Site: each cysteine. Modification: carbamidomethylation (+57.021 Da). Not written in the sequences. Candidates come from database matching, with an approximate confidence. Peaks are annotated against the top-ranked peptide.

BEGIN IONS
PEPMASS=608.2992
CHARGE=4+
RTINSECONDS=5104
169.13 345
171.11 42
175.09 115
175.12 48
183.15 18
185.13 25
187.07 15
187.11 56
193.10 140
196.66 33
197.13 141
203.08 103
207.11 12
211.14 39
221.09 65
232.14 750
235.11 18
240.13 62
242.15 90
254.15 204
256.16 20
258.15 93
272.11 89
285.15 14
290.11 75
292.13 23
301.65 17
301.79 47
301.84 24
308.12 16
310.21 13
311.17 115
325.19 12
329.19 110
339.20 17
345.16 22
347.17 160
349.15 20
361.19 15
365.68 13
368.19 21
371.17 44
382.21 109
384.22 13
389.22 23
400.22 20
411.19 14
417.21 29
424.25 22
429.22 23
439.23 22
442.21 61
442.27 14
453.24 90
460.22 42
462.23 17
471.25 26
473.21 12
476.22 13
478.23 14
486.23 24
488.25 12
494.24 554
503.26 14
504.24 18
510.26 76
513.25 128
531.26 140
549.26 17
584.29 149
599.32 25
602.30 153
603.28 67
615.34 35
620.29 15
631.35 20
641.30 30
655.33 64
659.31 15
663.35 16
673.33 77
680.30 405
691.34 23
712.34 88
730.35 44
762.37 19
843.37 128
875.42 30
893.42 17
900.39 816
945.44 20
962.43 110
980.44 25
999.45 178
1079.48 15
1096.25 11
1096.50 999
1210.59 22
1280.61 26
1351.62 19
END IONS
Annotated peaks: 169.13: PV-CO internal, 171.11: VA internal, 175.09: a2, 175.12: y1, 183.15: LP-CO internal, 185.13: AL internal, 187.07: AD internal, 187.11: SV internal, 193.10: GY-CO internal, 197.13: PV internal, 203.08: b2, 207.11: YA-CO internal, 211.14: LP internal, 221.09: GY internal, 232.14: y2, 235.11: YA internal, 240.13: ASV-H2O internal, 242.15: VAA internal, 254.15: PVG internal, 256.16: AAL internal, 258.15: ASV internal, 272.11: b3-H2O, 285.15: AAAA internal, 290.11: b3, 292.13: AGY internal, 308.12: GYS internal, 310.21: LPV internal, 347.17: y3, 371.17: b4-H2O, 417.21: PVGY internal, 442.21: b5-H2O, 460.22: b5, 488.25: PVGYA internal, 494.24: y4, 503.26: a6, 513.25: b6-H2O, 531.26: b6, 584.29: b7-H2O, 602.30: b7, 655.33: b8-H2O, 673.33: b8, 680.30: y6, 712.34: b9-H2O, 730.35: b9, 843.37: y7, 875.42: b10-H2O, 893.42: b10, 900.39: y8, 962.43: b11-H2O, 980.44: b11, 999.45: y9, 1079.48: y10-NH3, 1096.50: y10, 1280.61: y12
Possible peptides:
1) MASVAAAAGYSVAALPVGYADFN[+0.9840]GR, probability 99%
Modifications: deamidation on N23 | Chemical formula: C108H164N28O34S | Intensity explained: 84% | Cleavages seen: 19 of 24 | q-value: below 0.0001 | Protein: Amidase domain-containing protein (SMACR_07005, A0A8S8ZT19) | Residues: 518-542 | Taxon: Sordaria macrospora | Stretches of unproven order: M1-A2, V4-A5, V12-A13, A14-L15, A20-D21

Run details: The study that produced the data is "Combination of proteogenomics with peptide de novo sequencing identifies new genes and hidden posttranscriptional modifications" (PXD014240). Biological source: Sordaria macrospora. The sample: strain: R19027 (wild type); genotype: wild type; genome: PRJNA391581; material: mycelium; time: 7 days; medium: BMM liquid medium; method: trypsin digestion, pH 8. The peptides come from proteins digested with trypsin.